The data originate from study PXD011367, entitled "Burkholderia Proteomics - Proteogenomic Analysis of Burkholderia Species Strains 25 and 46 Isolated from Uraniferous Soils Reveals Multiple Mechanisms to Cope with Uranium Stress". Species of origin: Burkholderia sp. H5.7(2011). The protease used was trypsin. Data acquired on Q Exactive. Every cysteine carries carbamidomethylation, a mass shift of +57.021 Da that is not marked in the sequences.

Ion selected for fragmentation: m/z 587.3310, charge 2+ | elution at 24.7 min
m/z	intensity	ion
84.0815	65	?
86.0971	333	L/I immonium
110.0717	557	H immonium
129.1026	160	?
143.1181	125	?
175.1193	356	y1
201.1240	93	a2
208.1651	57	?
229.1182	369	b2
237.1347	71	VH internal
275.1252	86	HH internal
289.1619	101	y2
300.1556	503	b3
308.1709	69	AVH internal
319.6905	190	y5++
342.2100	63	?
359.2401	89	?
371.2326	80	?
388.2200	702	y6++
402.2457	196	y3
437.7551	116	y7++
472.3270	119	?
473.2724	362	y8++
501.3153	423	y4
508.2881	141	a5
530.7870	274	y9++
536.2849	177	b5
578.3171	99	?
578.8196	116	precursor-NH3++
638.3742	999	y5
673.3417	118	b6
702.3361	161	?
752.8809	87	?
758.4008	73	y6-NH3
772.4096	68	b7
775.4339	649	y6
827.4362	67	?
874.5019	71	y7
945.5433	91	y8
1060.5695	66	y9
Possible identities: {"IDAVHHVLNR": "99%"}
PTMs: none
Calculated monoisotopic mass: 1172.6414 Da
Precursor error: +5.1 ppm
Explained intensity: 86%
Residues whose order the peaks leave open: none